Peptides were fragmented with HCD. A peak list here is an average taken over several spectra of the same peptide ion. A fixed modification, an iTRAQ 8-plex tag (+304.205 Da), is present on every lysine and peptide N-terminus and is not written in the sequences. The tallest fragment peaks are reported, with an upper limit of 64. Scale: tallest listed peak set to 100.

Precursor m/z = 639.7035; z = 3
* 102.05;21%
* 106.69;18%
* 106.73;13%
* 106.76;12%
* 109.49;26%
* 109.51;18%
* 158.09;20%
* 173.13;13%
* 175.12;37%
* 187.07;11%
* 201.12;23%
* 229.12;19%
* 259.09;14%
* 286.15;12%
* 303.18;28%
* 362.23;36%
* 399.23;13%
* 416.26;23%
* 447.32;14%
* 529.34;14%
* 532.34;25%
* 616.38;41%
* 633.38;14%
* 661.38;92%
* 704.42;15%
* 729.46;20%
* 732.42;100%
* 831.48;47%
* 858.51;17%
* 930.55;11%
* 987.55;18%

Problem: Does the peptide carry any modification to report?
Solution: No modifications to list.

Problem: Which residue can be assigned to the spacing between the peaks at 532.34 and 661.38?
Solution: The spacing of 129.04 matches glutamate (E), whose residue mass is 129.04.

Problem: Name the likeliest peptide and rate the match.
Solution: GIGEAVVEELSILGAR - confident, 99%

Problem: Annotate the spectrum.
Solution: 175.12 is y1; 303.18 is y3; 416.26 is y4; 529.34 is y5; 616.38 is y6; 729.46 is y7; 858.51 is y8; 987.55 is y9; 362.23 is b1; 532.34 is b3; 661.38 is b4; 732.42 is b5; 831.48 is b6; 930.55 is b7; 158.09 is y1-NH3; 286.15 is y3-NH3; 399.23 is y4-NH3; 447.32 is a2; 633.38 is a4; 704.42 is a5; 173.13 is int LS-CO; 187.07 is int GE; 201.12 is int LS; 229.12 is int VE; 259.09 is int EE; 102.05 is E immonium